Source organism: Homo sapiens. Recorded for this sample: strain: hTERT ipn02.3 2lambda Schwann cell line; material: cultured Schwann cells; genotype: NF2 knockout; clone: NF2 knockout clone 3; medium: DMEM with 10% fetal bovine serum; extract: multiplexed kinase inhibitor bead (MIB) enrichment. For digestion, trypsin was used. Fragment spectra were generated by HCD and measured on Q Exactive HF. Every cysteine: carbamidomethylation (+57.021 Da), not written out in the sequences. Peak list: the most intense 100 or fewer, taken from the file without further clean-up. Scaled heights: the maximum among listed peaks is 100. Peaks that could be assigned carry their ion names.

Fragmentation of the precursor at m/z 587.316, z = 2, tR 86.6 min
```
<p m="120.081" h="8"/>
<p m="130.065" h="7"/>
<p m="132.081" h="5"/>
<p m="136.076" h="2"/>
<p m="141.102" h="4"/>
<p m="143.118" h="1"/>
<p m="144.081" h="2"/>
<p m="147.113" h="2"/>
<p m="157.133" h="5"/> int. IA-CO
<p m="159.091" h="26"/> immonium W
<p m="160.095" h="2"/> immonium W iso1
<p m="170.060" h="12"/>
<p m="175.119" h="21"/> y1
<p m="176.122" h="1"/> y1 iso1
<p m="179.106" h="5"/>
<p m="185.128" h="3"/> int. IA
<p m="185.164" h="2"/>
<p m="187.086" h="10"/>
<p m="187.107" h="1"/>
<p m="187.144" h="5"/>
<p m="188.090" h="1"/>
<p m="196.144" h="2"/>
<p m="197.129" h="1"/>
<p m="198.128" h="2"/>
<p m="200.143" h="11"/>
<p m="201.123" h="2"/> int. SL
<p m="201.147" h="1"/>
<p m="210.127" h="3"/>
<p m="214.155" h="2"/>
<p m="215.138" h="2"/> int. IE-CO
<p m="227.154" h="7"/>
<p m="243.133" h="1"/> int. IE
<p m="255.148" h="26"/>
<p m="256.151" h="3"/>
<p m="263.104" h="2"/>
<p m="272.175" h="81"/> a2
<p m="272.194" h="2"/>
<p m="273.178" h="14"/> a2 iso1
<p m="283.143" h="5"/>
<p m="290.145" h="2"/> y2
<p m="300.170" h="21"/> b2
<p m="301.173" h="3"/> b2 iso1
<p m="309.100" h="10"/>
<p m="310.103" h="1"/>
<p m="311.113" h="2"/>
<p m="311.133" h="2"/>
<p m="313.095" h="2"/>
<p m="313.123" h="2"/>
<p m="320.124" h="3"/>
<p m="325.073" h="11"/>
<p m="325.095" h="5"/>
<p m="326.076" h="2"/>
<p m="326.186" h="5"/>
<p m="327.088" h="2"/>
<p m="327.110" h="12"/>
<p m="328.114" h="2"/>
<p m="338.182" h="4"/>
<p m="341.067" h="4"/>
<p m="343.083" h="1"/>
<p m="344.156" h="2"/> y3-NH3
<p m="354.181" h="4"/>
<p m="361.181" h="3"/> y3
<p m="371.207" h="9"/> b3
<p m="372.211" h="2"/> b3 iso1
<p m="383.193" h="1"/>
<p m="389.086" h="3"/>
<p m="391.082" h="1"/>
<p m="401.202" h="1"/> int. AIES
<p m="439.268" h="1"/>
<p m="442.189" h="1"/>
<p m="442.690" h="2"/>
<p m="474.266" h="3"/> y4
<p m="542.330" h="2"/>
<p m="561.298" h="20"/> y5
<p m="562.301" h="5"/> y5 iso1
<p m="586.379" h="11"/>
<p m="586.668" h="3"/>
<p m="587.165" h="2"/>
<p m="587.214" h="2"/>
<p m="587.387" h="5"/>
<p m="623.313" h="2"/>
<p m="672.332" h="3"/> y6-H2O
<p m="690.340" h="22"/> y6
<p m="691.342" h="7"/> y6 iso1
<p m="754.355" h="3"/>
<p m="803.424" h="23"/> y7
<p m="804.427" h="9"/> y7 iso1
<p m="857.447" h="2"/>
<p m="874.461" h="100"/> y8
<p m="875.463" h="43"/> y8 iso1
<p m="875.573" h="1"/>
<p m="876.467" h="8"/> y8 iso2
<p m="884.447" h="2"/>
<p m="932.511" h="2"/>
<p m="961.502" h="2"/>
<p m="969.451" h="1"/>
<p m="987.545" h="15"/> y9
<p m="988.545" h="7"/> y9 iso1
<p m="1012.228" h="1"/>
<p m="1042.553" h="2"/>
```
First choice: WIAIESLADR, 0.99
Matched intensity: 64%
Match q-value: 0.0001
Order taken from the database: none